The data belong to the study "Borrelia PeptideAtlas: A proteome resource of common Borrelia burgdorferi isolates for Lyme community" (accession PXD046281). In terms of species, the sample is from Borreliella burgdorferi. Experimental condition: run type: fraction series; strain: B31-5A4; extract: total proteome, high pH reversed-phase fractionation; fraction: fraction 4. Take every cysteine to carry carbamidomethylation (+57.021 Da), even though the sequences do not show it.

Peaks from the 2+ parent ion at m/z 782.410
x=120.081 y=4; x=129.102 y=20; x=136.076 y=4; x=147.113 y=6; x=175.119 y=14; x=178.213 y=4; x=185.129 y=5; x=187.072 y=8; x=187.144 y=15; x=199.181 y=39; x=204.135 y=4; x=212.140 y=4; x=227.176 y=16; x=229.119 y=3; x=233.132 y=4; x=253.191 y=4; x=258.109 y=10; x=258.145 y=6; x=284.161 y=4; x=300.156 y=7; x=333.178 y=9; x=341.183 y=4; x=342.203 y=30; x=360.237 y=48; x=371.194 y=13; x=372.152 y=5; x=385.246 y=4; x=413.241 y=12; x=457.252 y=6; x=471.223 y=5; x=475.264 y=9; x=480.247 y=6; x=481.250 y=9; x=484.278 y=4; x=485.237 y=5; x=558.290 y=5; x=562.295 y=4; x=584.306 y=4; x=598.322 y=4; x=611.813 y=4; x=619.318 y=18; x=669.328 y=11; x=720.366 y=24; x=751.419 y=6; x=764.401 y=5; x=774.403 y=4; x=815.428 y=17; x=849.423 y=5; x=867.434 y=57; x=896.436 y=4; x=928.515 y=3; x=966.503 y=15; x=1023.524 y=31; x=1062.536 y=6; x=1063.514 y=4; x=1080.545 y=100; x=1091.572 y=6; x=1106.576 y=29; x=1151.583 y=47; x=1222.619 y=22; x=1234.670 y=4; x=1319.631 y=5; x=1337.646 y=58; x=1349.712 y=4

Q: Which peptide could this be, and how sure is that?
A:
- LIDAAGGVFTGSN[Deamidated]GKR, very high, 99%

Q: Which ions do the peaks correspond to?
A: 175.119 [y1]; 360.237 [y3]; 475.264 [y4]; 562.295 [y5]; 619.318 [y6]; 720.366 [y7]; 867.434 [y8]; 966.503 [y9]; 1023.524 [y10]; 1080.545 [y11]; 1151.583 [y12]; 1222.619 [y13]; 611.813 [y13^2+]; 1337.646 [y14]; 669.328 [y14^2+]; 227.176 [b2]; 342.203 [b3]; 413.241 [b4]; 484.278 [b5]; 598.322 [b7]; 457.252 [y4-H2O]; 849.423 [y8-H2O]; 1062.536 [y11-H2O]; 1063.514 [y11-NH3]; 1319.631 [y14-H2O]; 199.181 [a2]; 385.246 [a4]; 187.072 [internal DA]; 229.119 [internal ID]; 258.109 [internal DAA]; 300.156 [internal IDA]; 371.194 [internal IDAA]; 120.081 [imm. F]

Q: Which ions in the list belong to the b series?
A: b2, b3, b4, b5 and b7.

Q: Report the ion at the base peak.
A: What appears at m/z 1080.545 is y11, namely the last 11 residues (GGVFTGSNGKR), charge 1+.

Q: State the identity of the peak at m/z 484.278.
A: m/z 484.278 corresponds to b5, i.e. the first 5 residues (LIDAA), charge 1+.